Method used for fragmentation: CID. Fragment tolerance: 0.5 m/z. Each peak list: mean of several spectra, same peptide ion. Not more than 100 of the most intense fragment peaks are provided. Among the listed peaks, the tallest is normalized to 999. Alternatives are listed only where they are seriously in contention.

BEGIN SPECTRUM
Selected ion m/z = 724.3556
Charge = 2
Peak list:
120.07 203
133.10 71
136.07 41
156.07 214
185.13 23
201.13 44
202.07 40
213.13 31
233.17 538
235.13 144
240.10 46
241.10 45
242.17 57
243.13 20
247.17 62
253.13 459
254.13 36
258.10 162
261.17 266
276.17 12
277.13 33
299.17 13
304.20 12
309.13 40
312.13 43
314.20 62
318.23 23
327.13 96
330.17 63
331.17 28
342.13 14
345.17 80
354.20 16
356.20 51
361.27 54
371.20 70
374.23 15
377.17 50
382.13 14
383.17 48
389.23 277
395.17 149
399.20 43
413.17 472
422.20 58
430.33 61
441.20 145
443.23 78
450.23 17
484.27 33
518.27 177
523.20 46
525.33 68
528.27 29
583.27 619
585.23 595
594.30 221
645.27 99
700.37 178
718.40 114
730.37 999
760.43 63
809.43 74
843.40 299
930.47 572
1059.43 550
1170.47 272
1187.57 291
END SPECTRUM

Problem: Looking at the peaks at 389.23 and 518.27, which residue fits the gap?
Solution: Gap 129.04: glutamate (E), residue mass 129.04.

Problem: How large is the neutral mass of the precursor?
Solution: 1446.697 Da; that is (m/z − 1.00728) times 2.

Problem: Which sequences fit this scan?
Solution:
  FIQESIFGLC[+57.0215]PH - 99%

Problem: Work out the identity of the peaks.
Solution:
| m/z | ion |
|---|---|
| 156.07 | y1 |
| 233.17 | a2 |
| 235.13 | y2-H2O |
| 253.13 | y2 |
| 261.17 | b2 |
| 361.27 | a3 |
| 371.20 | b3-H2O |
| 389.23 | b3 |
| 395.17 | y3-H2O |
| 413.17 | y3 |
| 422.20 | y7++ |
| 518.27 | b4 |
| 583.27 | y5 |
| 585.23 | y10-H2O++ |
| 594.30 | y10++ |
| 700.37 | b6-H2O |
| 718.40 | b6 |
| 730.37 | y6 |
| 843.40 | y7 |
| 930.47 | y8 |
| 1059.43 | y9 |
| 1170.47 | y10-NH3 |
| 1187.57 | y10 |

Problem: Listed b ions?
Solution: b2, b3, b4 and b6.